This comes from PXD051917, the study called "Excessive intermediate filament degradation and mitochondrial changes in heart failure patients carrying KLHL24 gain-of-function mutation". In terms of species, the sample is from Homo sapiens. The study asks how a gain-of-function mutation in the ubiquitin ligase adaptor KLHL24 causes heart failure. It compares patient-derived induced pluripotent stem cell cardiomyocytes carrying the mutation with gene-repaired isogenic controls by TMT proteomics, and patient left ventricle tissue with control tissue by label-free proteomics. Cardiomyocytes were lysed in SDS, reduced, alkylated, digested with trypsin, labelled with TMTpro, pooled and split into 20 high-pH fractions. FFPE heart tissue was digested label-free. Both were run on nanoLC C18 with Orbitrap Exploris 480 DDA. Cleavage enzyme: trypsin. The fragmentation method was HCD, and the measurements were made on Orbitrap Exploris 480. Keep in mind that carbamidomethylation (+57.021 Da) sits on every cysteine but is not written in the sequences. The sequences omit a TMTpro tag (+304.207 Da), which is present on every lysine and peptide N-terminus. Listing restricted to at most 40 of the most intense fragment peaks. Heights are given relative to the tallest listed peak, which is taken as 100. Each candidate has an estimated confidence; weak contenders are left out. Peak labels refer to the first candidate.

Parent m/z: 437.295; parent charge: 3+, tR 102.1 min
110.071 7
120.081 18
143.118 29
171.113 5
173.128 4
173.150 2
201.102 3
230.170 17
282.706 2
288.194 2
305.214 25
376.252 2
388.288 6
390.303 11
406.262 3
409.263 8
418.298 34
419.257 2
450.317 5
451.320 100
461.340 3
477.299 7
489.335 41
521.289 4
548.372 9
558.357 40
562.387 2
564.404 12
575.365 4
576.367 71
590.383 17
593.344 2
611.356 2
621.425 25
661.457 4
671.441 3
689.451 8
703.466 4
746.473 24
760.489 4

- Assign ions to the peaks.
  y1 (451.320) | y2 (564.404) | y2++ (282.706) | y3 (621.425) | b1 (418.298) | b2 (489.335) | b3 (576.367) | b4 (689.451) | b5 (746.473) | b3-H2O (558.357) | b4-H2O (671.441) | a1 (390.303) | a2 (461.340) | a3 (548.372) | a4 (661.457) | internal-LG-CO (143.118) | internal-LG (171.113) | cleaved tag (305.214)

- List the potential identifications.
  {"LASLGLK": 0.85, "LASLGIK": 0.10}

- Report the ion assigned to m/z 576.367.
  The ion observed at m/z 576.367 is b3. It represents the first 3 residues (LAS), charge 1+.

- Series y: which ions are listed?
  y1, y2 and y3.

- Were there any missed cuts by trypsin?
  Count: 0.